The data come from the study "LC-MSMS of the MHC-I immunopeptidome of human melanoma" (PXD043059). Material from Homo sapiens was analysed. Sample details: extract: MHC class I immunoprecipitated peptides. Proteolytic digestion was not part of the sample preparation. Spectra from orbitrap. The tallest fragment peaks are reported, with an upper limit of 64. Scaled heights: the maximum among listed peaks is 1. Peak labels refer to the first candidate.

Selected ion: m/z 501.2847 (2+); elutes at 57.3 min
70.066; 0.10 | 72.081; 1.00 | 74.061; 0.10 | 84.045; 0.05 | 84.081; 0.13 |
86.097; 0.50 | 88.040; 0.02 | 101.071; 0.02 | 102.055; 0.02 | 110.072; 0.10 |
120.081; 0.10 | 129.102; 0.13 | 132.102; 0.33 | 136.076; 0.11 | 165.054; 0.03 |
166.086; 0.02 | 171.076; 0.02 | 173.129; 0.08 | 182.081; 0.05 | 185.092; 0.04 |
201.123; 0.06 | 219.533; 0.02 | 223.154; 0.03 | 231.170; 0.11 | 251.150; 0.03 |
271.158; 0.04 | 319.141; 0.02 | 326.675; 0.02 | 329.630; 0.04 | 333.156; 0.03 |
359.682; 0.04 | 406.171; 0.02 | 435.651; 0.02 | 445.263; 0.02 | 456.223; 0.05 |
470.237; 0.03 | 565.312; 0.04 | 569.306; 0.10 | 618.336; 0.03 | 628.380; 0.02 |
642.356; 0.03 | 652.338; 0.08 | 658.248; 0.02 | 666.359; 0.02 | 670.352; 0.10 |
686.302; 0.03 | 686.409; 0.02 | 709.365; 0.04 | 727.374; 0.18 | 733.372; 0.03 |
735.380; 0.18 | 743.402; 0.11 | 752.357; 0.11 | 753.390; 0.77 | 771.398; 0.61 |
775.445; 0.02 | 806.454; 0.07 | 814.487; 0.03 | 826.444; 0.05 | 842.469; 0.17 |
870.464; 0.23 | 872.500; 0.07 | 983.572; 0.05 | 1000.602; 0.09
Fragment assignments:
132.102 y1
231.170 y2
185.092 b2
470.237 b4
569.306 b5
670.352 b6
771.398 b7
870.464 b8
652.338 b6-18
326.675 b6-18^2
753.390 b7-18
642.356 a6
743.402 a7
842.469 a8
173.129 int VT-28
201.123 int VT
70.066 imm. P
72.081 imm. V
74.061 imm. T
84.045 imm. E-18
86.097 imm. L/I
102.055 imm. E
Putative IDs:
1. SPREVTTVL, probability 0.99
Molecular formula: C43H76N12O15; Monoisotopic mass: 1000.5553 Da; Bonds covered: 6 of 8; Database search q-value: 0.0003; Protein match: Discoidin, CUB and LCCL domain-containing protein 2 (DCBLD2, Q96PD2); Position in protein: 606-614; Neutral mass: 1000.555 Da; Order not fixed by the main ion series: S1-P2, R3-E4